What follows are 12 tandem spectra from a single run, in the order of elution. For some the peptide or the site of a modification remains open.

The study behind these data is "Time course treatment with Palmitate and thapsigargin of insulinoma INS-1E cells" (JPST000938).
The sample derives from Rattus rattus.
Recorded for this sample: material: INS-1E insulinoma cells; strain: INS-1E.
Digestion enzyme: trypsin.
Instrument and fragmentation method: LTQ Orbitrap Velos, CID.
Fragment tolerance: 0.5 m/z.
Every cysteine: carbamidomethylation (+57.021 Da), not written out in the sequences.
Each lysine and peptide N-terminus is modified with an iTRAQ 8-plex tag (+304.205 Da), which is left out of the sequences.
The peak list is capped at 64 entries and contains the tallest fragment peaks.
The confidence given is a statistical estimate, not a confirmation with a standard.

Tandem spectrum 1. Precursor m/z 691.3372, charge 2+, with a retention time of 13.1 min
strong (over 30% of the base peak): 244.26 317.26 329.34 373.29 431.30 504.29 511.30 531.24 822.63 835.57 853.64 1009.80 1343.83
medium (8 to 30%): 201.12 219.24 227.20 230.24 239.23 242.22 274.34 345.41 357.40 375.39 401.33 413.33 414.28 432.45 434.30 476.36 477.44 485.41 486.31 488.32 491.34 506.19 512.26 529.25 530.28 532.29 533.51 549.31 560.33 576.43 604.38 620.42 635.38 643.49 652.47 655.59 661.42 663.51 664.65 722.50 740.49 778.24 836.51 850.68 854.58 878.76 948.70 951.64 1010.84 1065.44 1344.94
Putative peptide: EVECQQER
P(correct): 0.35
What each peak is:
  414.28 y3-H2O
  434.30 b1
  533.51 b2
  560.33 y4
  822.63 b4
  948.70 y7

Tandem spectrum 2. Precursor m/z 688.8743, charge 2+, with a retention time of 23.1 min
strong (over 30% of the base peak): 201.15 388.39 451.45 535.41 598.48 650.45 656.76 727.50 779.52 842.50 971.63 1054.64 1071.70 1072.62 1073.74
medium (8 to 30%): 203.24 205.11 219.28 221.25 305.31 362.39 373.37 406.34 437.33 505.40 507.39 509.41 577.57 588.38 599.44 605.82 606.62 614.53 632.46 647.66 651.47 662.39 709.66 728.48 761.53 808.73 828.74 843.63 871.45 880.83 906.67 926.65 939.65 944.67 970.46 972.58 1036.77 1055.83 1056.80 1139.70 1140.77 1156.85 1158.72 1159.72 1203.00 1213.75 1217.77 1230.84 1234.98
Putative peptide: none found

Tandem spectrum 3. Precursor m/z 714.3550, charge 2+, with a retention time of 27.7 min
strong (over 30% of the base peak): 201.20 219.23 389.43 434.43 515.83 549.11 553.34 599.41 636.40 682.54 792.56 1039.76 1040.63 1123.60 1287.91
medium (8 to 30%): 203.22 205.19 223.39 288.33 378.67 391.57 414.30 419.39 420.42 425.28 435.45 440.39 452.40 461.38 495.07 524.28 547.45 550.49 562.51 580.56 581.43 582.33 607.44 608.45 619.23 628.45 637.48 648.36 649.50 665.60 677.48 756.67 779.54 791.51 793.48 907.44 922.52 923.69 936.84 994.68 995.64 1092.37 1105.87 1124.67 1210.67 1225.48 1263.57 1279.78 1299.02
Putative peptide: no peptide assigned

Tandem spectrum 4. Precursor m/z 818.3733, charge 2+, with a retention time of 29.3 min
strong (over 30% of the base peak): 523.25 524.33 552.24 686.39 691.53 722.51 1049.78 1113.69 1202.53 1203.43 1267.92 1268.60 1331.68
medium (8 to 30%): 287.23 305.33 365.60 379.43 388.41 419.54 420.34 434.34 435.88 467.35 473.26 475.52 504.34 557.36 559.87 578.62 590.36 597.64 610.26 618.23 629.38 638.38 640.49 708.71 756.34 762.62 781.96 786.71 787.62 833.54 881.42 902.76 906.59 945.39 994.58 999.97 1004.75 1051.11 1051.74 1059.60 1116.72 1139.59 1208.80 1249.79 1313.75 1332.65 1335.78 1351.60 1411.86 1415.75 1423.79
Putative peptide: ESGICM(+15.99)DSGGFR
P(correct): 0.99
What each peak is:
  434.34 b1
  473.26 y8(2+)
  523.25 y5
  524.33 y5+i
  638.38 y6
  691.53 b4
  833.54 b5-H2O
  945.39 y8
  1113.69 b7
  1202.53 y11
  1203.43 y11+i

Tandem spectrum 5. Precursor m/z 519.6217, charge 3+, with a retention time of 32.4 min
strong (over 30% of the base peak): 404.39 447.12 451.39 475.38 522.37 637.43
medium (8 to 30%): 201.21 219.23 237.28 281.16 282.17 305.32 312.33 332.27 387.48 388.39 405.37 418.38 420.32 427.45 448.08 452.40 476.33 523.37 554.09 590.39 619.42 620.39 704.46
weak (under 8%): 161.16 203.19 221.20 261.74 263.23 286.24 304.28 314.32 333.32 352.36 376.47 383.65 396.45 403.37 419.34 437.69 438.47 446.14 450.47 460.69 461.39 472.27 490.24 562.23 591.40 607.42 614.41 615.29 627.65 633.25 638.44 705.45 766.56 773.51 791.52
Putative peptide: unidentified

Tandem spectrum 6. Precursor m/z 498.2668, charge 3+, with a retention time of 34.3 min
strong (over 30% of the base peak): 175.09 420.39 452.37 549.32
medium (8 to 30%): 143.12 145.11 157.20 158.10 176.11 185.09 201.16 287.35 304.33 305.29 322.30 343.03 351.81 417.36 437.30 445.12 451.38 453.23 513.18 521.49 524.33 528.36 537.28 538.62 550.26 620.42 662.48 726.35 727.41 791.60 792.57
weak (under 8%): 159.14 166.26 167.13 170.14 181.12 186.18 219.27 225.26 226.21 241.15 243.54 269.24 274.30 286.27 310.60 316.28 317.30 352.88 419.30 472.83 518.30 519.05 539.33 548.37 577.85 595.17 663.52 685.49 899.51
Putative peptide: DELEERLER
P(correct): 0.99
What each peak is:
  157.20 y1-H2O
  158.10 y1-NH3
  175.09 y1
  286.27 y2-H2O
  287.35 y4(2+)
  304.33 y2
  343.03 y5-H2O(2+)
  351.81 y5(2+)
  417.36 y3
  420.39 b1
  472.83 y7(2+)
  521.49 a2
  537.28 y8(2+)
  549.32 b2
  662.48 b3
  663.52 b3+i
  791.60 b4

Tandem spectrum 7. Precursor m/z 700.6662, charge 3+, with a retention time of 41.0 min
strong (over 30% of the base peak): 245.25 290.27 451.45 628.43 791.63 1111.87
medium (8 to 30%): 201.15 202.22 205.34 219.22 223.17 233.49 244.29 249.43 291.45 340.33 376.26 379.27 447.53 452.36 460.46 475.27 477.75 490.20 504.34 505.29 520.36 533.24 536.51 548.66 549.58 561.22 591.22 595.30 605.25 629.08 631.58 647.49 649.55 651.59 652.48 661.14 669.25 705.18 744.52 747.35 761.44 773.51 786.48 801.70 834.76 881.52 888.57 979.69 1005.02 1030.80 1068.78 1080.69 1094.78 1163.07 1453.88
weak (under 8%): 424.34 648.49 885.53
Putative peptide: not identified

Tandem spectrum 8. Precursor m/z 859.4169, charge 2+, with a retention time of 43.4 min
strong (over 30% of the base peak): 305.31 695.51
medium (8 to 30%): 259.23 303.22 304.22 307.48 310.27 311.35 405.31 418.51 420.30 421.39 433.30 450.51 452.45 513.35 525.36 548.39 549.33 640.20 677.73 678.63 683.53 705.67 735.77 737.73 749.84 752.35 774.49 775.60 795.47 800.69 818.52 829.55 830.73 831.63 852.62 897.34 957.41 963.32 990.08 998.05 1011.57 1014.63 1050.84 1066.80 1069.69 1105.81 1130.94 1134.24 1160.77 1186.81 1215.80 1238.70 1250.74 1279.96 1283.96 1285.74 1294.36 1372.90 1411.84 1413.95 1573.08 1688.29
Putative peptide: not identified

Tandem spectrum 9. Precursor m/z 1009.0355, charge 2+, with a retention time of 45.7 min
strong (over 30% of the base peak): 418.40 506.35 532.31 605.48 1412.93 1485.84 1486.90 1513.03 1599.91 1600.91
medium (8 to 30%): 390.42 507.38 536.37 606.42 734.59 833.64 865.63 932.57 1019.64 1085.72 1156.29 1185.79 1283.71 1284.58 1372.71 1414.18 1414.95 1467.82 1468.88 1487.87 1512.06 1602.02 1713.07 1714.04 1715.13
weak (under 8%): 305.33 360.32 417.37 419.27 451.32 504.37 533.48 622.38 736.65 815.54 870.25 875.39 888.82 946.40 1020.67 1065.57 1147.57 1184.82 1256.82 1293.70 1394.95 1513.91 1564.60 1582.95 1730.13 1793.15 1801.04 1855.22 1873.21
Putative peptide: TVTQVVPAEGQENGQR
P(correct): 0.65
What each peak is:
  360.32 y3
  734.59 b4
  815.54 b5-H2O
  833.64 b5
  932.57 b6
  1085.72 y10
  1184.82 y11
  1283.71 y12
  1284.58 y12+i
  1394.95 y13-NH3
  1414.95 b11
  1513.03 y14
  1513.91 y14+i

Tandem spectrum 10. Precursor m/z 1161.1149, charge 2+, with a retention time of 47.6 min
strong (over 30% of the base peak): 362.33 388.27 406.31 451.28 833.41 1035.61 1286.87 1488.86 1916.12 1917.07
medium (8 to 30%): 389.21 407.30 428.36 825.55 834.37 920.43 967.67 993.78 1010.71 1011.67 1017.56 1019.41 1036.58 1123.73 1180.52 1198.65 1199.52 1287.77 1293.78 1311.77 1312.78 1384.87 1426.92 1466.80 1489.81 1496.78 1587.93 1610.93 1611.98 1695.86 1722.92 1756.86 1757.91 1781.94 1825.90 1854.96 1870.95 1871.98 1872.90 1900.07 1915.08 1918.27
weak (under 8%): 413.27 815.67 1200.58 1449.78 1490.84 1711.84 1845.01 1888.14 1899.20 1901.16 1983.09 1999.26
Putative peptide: TPSQDSDYINANFIK
P(correct): 0.99
What each peak is:
  406.31 b1
  407.30 b1+i
  451.28 y1
  815.67 b5-H2O
  825.55 y4
  833.41 b5
  834.37 b5+i
  920.43 b6
  1010.71 y6
  1011.67 y6+i
  1017.56 b7-H2O
  1035.61 b7
  1036.58 b7+i
  1123.73 y7
  1198.65 b8
  1199.52 b8+i
  1286.87 y8
  1287.77 y8+i
  1293.78 b9-H2O
  1311.77 b9
  1312.78 b9+i
  1384.87 y9-NH3
  1488.86 y10
  1489.81 y10+i
  1496.78 b11
  1610.93 b12
  1611.98 b12+i
  1757.91 b13
  1870.95 b14
  1871.98 b14+i
  1899.20 y14-NH3
  1900.07 y14-NH3+i
  1916.12 y14
  1917.07 y14+i

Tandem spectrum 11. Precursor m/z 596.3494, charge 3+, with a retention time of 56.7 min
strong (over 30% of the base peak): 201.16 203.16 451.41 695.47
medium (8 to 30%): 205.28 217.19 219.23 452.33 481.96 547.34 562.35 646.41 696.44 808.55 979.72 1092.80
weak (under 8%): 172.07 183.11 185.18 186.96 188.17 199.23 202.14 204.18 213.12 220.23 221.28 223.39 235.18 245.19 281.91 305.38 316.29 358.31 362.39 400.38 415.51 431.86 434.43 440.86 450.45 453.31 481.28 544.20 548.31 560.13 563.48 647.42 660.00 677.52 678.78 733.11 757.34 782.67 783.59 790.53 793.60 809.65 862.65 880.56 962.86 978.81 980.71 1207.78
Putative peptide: ENM(+15.99)LKLGTTR
P(correct): 0.45
Next best: PEYWVLMLK, probability 0.25
Another sequence also explains some of the peaks.
What each peak is (first sequence):
  547.34 y5
  695.47 b3
  696.44 b3+i
  790.53 b4-H2O
  808.55 b4
  809.65 b4+i
  979.72 y6
  980.71 y6+i
  1092.80 y7

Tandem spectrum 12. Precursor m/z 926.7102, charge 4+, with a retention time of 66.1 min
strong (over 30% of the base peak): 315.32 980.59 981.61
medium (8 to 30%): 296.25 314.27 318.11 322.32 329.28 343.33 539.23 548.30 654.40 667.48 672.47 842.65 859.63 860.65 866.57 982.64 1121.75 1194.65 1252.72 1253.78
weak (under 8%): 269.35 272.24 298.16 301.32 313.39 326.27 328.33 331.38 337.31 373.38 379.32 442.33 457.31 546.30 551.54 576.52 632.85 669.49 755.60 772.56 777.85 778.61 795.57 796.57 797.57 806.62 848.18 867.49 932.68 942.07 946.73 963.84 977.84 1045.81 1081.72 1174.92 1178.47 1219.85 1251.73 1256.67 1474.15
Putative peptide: unidentified